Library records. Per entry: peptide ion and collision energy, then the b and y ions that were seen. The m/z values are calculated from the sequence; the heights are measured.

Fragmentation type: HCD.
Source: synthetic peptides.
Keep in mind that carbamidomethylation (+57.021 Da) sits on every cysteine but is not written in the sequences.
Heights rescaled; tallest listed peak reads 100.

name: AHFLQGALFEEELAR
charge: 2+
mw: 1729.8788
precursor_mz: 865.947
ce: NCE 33
moz: [175.119, 209.103, 246.156, 356.172, 359.240, 469.256, 488.283, 597.314, 617.325, 631.822, 654.336, 725.373, 746.368, 830.428, 838.457, 893.436, 985.525, 1006.520, 1077.557, 1134.579, 1262.638, 1372.653, 1375.722, 1485.737, 1522.790]
ab: [7, 100, 2, 91, 5, 14, 7, 8, 8, 1, 5, 6, 7, 7, 4, 15, 1, 14, 11, 52, 34, 1, 38, 1, 35]
annotation: ["y1", "b2", "y2", "b3", "y3", "b4", "y4", "b5", "y5", "y11++", "b6", "b7", "y6", "y14++", "b8", "y7", "b9", "y8", "y9", "y10", "y11", "b12", "y12", "b13", "y13"]

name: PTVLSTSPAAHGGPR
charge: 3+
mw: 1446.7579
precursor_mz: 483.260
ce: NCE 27
moz: [175.119, 199.108, 262.140, 272.172, 297.659, 298.176, 381.704, 386.215, 411.260, 425.220, 475.744, 519.260, 523.274, 531.783, 560.293, 575.802, 594.311, 625.336, 665.348, 675.860, 762.401, 849.433, 854.462, 950.480, 1037.512]
ab: [5, 44, 14, 3, 7, 40, 57, 30, 9, 30, 34, 100, 26, 4, 5, 83, 15, 59, 12, 28, 50, 16, 4, 7, 15]
annotation: ["y1", "b2", "y5++", "y2", "y6++", "b3", "y8++", "y4", "b4", "y9++", "y10++", "y11++", "y5", "b11++", "b12++", "y12++", "y6", "y13++", "y7", "y14++", "y8", "y9", "b9", "y10", "y11"]

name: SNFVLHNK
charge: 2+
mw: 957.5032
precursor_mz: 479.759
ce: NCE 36
moz: [147.113, 202.082, 261.156, 305.687, 349.151, 379.221, 398.215, 448.219, 511.299, 610.367, 757.436]
ab: [11, 100, 60, 1, 24, 4, 63, 1, 53, 29, 21]
annotation: ["y1", "b2", "y2", "y5++", "b3", "y6++", "y3", "b4", "y4", "y5", "y6"]

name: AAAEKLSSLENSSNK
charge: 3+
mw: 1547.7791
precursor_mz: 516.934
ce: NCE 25
moz: [143.081, 147.113, 214.119, 261.156, 275.135, 336.190, 339.656, 343.161, 348.188, 379.706, 396.198, 435.220, 436.248, 439.714, 471.256, 500.769, 549.263, 557.791, 584.340, 601.307, 603.820, 668.341, 671.372, 678.305, 703.860, 739.378, 758.404, 791.389, 871.488, 878.421, 965.453, 1000.531, 1078.537]
ab: [22, 1, 3, 2, 2, 1, 2, 2, 4, 1, 3, 7, 1, 1, 1, 2, 24, 1, 2, 1, 9, 11, 3, 25, 100, 23, 12, 4, 6, 3, 6, 2, 4]
annotation: ["b2", "y1", "b3", "y2", "y5++", "b7++", "y6++", "b4", "y3", "b8++", "y7++", "y4", "b9++", "y8++", "b5", "b10++", "y5", "b11++", "b6", "b12++", "y11++", "y12++", "b7", "y6", "y13++", "y14++", "b8", "y7", "b9", "y8", "y9", "b10", "y10"]

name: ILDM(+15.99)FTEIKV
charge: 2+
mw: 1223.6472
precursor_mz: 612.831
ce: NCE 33
moz: [118.086, 227.175, 246.181, 342.202, 359.265, 442.233, 488.308, 489.238, 499.747, 556.289, 589.356, 636.306, 736.424, 866.396, 883.459, 998.486, 1111.570]
ab: [4, 33, 69, 19, 23, 3, 9, 6, 2, 7, 22, 4, 26, 12, 21, 100, 39]
annotation: ["y1", "b2", "y2", "b3", "y3", "y7++", "y4", "b4", "y8++", "y9++", "y5", "b5", "y6", "b7", "y7", "y8", "y9"]